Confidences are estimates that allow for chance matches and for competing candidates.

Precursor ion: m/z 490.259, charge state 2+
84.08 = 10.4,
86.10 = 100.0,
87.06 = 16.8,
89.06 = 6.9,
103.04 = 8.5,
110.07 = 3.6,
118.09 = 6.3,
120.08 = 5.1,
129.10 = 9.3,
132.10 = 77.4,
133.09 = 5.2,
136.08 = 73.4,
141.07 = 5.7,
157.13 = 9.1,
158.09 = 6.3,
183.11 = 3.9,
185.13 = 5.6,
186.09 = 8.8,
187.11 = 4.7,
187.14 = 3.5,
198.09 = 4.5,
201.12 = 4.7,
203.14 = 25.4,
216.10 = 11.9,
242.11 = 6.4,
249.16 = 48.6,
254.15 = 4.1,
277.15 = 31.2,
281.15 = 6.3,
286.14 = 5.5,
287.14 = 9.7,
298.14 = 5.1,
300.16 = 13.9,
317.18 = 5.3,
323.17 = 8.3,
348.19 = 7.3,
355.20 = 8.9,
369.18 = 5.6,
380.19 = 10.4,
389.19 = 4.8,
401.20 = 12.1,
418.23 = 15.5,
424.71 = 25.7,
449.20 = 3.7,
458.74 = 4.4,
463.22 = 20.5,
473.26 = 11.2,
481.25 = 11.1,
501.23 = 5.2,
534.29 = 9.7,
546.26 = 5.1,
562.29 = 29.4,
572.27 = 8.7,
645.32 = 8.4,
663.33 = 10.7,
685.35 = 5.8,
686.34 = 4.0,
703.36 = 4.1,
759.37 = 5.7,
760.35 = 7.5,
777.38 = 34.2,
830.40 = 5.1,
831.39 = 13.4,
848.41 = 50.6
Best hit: YLADVTNAL (prob. 0.99)
PTMs: none
Monoisotopic mass: 978.5022 Da
Intensity explained: 78%
Cleavages seen: 7 of 8
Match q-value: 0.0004
From protein: E3 ubiquitin-protein ligase UBR4 (UBR4, Q5T4S7)
Protein positions: 1602-1610
Order not fixed by the main ion series: Y1-L2
Labelled peaks: 86.10 imm. L/I | 132.10 y(1)+ | 136.08 imm. Y | 848.41 b(8)+ | 249.16 a(2)+ | 777.38 b(7)+ | 277.15 b(2)+ | 562.29 b(5)+ | 203.14 y(2)+ | 463.22 b(4)+ | 87.06 imm. N | 418.23 y(4)+ | 300.16 y(3)-NH3+ | 831.39 b(8)-NH3+ | 401.20 y(4)-NH3+ | 216.10 int TN | 481.25 p-H2O++ | 663.33 b(6)+ | 534.29 a(5)+ | 287.14 int TNA | 186.09 int NA | 645.32 b(6)-H2O+ | 760.35 b(7)-NH3+ | 348.19 b(3)+ | 158.09 int NA-CO | 685.35 y(7)-H2O+ | 759.37 b(7)-H2O+ | 185.13 y(2)-H2O+ | 286.14 int ADV | 317.18 y(3)+ | 830.40 b(8)-H2O+ | 201.12 int VT | 198.09 int TN-H2O | 703.36 y(7)+ | 686.34 y(7)-NH3+ | 183.11 int VT-H2O

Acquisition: The sample derives from Homo sapiens. No protease was added before measurement. For these measurements the instrument was Orbitrap Fusion and fragmentation was done by HCD.